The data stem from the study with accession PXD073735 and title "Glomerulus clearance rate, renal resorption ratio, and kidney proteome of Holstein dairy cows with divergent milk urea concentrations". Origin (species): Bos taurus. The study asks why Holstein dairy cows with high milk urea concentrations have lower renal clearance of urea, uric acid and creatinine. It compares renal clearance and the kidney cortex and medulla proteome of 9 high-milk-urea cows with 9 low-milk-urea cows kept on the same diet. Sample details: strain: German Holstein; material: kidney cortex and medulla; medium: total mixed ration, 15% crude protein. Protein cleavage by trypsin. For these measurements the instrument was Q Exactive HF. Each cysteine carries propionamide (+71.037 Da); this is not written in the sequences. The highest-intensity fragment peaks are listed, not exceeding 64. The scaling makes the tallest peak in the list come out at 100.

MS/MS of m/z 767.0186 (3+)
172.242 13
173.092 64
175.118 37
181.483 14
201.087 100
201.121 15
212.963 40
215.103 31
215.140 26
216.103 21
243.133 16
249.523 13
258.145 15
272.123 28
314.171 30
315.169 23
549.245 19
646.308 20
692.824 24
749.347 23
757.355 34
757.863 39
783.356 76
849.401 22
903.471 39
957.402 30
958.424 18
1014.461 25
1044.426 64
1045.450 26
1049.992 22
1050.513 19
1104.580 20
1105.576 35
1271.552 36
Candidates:
  AEASGADALELNLSCPHGMGER 99%
Mods: only the fixed ones
Calculated monoisotopic mass: 2298.0369 Da
Precursor mass error: -1.3 ppm
Explained intensity: 66%
Cleavages seen: 11 of 21
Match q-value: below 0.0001
Precursor neutral mass: 2298.034 Da
Fragment ions:
175.118  y1
549.245  y5
783.356  y7
957.402  y8
1044.426  y9
1271.552  y11
692.824  y12++
757.355  y13++
849.401  y15++
1014.461  y19++
1049.992  y20++
201.087  b2
272.123  b3
173.092  a2
201.121  internal LS
215.140  internal LE-CO
243.133  internal LE
314.171  internal ALE
757.863  y13++ isotope